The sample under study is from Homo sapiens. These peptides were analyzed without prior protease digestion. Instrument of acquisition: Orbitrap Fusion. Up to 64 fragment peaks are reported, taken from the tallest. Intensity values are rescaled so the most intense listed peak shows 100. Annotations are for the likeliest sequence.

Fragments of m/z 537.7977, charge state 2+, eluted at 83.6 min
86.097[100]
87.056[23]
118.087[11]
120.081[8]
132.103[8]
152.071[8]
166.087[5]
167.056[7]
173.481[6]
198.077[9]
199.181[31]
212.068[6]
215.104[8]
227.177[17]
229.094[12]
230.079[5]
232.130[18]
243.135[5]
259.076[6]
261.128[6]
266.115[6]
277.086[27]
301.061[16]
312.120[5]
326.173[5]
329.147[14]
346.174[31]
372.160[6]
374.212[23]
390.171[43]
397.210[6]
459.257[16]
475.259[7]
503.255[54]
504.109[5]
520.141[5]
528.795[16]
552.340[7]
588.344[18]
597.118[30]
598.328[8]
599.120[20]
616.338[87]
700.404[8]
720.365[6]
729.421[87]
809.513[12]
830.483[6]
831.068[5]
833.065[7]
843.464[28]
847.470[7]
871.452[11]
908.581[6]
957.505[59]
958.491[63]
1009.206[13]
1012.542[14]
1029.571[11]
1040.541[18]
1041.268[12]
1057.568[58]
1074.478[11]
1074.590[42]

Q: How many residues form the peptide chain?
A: The peptide is 9 residues long.

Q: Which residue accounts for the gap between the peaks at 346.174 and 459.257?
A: Gap: 113.083 | Match: leucine or isoleucine (L/I) | Residue mass: 113.084

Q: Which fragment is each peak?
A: y1 +V = 118.087, y2 +N = 232.130, y3 +N = 346.174, y4 +I = 459.257, b2 +LI = 227.177, b3 +M(+15.99) = 374.212, b4 +E = 503.255, b5 +L = 616.338, b6 +I = 729.421, b7 +N = 843.464, b8 +N = 957.505, y2-NH3 = 215.104, y3-NH3 = 329.147, b5-CH4SO = 552.340, b5-H2O = 598.328, a2 = 199.181, a4 = 475.259, a5 = 588.344, prec-H2O 2+ = 528.795, prec = 1074.590, int(NN) = 229.094, int(EL) = 243.135, int(M(+15.99)E-H2O) = 259.076, int(IM(+15.99)) = 261.128, int(M(+15.99)E) = 277.086, int(IM(+15.99)E-H2O) = 372.160, int(IM(+15.99)E) = 390.171, imm(L/I) = 86.097, imm(N) = 87.056

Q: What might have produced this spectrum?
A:
1) LIM(+15.99)ELINNV (0.99)

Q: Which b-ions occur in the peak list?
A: b2, b3, b4, b5, b6, b7 and b8.